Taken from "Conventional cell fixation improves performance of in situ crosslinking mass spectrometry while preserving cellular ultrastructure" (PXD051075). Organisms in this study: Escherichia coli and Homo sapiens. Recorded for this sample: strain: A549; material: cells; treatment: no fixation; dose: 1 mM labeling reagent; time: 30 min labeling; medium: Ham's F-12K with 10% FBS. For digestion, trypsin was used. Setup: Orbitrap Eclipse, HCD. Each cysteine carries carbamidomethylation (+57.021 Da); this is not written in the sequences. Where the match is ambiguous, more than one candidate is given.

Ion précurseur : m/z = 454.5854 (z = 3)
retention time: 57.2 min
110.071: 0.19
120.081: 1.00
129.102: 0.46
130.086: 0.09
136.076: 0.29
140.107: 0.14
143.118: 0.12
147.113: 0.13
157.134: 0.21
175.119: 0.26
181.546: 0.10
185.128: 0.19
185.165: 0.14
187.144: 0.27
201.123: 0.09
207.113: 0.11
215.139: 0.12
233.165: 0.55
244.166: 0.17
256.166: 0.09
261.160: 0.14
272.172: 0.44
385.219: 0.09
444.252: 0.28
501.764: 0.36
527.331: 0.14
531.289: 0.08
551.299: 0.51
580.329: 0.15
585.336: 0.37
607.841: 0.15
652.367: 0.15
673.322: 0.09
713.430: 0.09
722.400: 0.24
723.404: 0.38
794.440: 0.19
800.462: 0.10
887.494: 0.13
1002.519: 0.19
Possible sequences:
* FLVDSSKK[+56.0262]EPR 85%
PTMs: propionylation on K8
Monoisotopic mass: 1360.7351 Da
Precursor error: -0.5 ppm
Intensity explained: 51%
Cleavages seen: 9 of 10
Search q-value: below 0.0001
Protein: Probable glutathione peroxidase 8 (GPX8, Q8TED1)
Measured neutral mass: 1360.734 Da
Explained peaks:
110.071: 0.19 [unassigned]
120.081: 1.00 [imm. F]
129.102: 0.46 [unassigned]
130.086: 0.09 [unassigned]
136.076: 0.29 [unassigned]
140.107: 0.14 [unassigned]
143.118: 0.12 [unassigned]
147.113: 0.13 [unassigned]
157.134: 0.21 [unassigned]
175.119: 0.26 [y1]
181.546: 0.10 [unassigned]
185.128: 0.19 [unassigned]
185.165: 0.14 [unassigned]
187.144: 0.27 [unassigned]
201.123: 0.09 [unassigned]
207.113: 0.11 [unassigned]
215.139: 0.12 [unassigned]
233.165: 0.55 [a2]
244.166: 0.17 [unassigned]
256.166: 0.09 [unassigned]
261.160: 0.14 [b2]
272.172: 0.44 [y2]
385.219: 0.09 [unassigned]
444.252: 0.28 [y7++]
501.764: 0.36 [y8++]
527.331: 0.14 [unassigned]
531.289: 0.08 [unassigned]
551.299: 0.51 [y9++]
580.329: 0.15 [unassigned]
585.336: 0.37 [y4]
607.841: 0.15 [y10++]
652.367: 0.15 [unassigned]
673.322: 0.09 [unassigned]
713.430: 0.09 [y5]
722.400: 0.24 [unassigned]
723.404: 0.38 [unassigned]
794.440: 0.19 [unassigned]
800.462: 0.10 [y6]
887.494: 0.13 [y7]
1002.519: 0.19 [y8]